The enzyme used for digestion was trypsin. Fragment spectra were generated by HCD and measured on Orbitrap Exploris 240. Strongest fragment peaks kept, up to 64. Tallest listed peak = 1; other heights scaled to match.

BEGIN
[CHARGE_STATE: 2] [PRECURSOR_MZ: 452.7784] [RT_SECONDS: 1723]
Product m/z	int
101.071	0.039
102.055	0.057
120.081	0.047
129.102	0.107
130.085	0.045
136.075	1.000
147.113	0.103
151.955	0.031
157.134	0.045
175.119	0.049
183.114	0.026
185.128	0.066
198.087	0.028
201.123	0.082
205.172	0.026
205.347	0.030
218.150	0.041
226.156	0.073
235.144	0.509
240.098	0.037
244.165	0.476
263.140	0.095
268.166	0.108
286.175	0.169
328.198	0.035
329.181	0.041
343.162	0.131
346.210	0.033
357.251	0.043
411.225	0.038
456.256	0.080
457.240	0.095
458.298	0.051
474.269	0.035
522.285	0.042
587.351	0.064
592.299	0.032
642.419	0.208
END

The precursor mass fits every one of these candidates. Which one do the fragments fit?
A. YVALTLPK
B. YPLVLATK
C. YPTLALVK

A, which is YVALTLPK.

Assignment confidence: secure, 99%
Annotation: 129.102 = y1-H2O, 130.085 = y1-NH3, 136.075 = imm. Y, 147.113 = y1, 157.134 = int. AL-CO, 185.128 = int. AL, 226.156 = y2-H2O, 235.144 = a2, 244.165 = y2, 263.140 = b2, 268.166 = int. ALT-H2O, 286.175 = int. ALT, 357.251 = y3, 458.298 = y4, 642.419 = y6